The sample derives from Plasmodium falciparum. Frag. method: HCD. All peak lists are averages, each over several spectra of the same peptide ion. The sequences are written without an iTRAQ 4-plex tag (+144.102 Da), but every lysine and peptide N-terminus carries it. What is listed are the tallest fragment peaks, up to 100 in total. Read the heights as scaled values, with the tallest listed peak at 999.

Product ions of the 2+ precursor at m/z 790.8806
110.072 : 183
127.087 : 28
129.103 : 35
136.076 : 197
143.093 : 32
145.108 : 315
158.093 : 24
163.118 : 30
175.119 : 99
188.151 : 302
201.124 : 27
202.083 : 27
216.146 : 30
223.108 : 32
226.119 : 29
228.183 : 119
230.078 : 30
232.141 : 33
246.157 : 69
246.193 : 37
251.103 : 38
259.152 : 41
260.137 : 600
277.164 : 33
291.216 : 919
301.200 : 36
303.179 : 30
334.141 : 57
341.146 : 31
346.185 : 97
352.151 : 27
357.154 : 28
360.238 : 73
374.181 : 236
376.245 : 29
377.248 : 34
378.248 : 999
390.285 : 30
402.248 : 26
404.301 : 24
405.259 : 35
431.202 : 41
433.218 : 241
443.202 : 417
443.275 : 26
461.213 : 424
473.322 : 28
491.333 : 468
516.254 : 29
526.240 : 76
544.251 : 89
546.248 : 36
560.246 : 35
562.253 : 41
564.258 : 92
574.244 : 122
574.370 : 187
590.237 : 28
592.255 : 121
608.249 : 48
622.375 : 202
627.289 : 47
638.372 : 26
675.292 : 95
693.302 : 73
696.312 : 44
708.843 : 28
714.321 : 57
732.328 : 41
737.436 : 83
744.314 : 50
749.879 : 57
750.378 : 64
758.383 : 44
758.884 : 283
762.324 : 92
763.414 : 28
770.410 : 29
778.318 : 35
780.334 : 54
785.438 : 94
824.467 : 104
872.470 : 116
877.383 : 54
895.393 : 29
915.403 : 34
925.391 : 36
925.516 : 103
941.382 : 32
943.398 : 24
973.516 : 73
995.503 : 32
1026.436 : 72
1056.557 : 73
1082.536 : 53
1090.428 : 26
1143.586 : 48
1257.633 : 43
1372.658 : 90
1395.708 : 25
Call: DNSMTSYM[+15.9949]LSK
Posterior probability: 0.65
Competing matches: DNSM[+15.9949]TSYMLSK (confidence 0.35)
Positional isomers that this scan does not fully resolve.
What each peak is (first sequence): [(136.08, "immonium Y"), (145.11, "tag ion"), (201.12, "LS internal"), (202.08, "NS internal"), (223.11, "SY-28 internal"), (232.14, "a1"), (251.10, "SY internal"), (260.14, "b1"), (291.22, "y1"), (334.14, "TSY-18 internal"), (346.19, "a2"), (352.15, "TSY internal"), (357.15, "b2-17"), (360.24, "y2-18"), (374.18, "b2"), (378.25, "y2"), (433.22, "a3"), (443.20, "b3-18"), (461.21, "b3"), (473.32, "y3-18"), (491.33, "y3"), (564.26, "a4"), (574.24, "b4-18"), (574.37, "y4-64"), (592.26, "b4"), (638.37, "y4"), (675.29, "b5-18"), (693.30, "b5"), (737.44, "y5-64"), (758.88, "precursor-64^2+"), (762.32, "b6-18"), (780.33, "b6"), (824.47, "y6-64"), (915.40, "a7"), (925.39, "b7-18"), (925.52, "y7-64"), (943.40, "b7"), (1026.44, "b8-64"), (1056.56, "y8-64"), (1090.43, "b8"), (1143.59, "y9-64"), (1257.63, "y10-64")]